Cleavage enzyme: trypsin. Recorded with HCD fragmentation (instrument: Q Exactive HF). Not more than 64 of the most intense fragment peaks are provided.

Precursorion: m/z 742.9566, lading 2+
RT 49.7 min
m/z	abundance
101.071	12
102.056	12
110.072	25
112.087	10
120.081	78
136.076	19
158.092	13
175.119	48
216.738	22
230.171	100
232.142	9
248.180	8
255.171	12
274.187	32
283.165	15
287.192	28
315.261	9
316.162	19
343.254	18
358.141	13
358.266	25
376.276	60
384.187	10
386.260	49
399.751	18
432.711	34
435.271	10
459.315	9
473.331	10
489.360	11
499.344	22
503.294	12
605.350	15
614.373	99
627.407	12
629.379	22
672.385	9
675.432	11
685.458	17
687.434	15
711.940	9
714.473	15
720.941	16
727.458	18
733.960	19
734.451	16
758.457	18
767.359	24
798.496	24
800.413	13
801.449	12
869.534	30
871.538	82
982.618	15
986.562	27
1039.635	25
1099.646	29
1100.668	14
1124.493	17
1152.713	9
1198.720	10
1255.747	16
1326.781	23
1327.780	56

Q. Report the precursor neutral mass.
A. From (m/z − 1.00728) × 2 we get 1483.899 Da.

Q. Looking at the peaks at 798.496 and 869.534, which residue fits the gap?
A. The observed gap, 71.038, agrees with the residue mass of alanine (A), 71.037.

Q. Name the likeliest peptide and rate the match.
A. (tmt)-GVIDLAALGITGR (very strong)

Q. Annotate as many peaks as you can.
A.
112.087	imm R-17
158.092	y1-17
175.119	y1
230.171	cleaved tag
232.142	y2
287.192	b1
316.162	y3-17
358.266	a2
386.260	b2
499.344	b3
503.294	y5
614.373	b4
727.458	b5
733.960	parent-18^2+
734.451	parent-17^2+
758.457	y8
798.496	b6
869.534	b7
871.538	y9
982.618	b8
986.562	y10
1039.635	b9
1099.646	y11
1152.713	b10
1198.720	y12

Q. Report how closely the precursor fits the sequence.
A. Computed m/z 742.9535, giving +4.1 ppm error.